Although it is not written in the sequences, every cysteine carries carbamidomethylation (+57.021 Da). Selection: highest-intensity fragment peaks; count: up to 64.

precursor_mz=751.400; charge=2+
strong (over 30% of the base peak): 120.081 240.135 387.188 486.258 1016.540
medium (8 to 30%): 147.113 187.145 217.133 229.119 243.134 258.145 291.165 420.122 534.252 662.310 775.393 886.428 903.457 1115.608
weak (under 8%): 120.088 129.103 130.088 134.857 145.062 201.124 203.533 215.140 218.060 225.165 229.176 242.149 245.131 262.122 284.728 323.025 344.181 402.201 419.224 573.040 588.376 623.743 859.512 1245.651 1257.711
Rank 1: [Carbamyl]-TIEVLQLQDQGSK, near certain, 99%
Modifications: carbamylation on the N-terminus; Chemical formula: C63H108N18O24; Calculated mass: 1500.7784 Da; Share of listed intensity explained: 75%; Cleavages seen: 11 of 12; Protein's organism: Homo sapiens; Neutral mass: 1500.785 Da; Order not fixed by the main ion series: G11-S12
Peak assignments:
b(3) 387.188
b(2)-H2O 240.135
b(4) 486.258
y(9) 1016.540
y(7) 775.393
b(2) 258.145
y(8) 903.457
y(5) 534.252
y(6) 662.310
y(1) 147.113
int. IE 243.134
y(8)-NH3 886.428
y(10) 1115.608
y(3) 291.165
int. EV 229.119
int. IE-CO 215.140
y(1)-H2O 129.103
y(4)-NH3 402.201
y(4) 419.224
int. LQ 242.149
int. EV-CO 201.124
b(1) 145.062
y(1)-NH3 130.088

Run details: This sample is of Homo sapiens origin. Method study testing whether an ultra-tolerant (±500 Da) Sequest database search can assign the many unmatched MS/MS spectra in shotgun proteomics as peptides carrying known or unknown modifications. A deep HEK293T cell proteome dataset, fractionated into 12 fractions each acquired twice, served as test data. Recorded for this sample: strain: HEK293T; material: cells; method: Q Exactive, data-dependent MS/MS. Proteins were cut into peptides with trypsin. Fragmentation: HCD.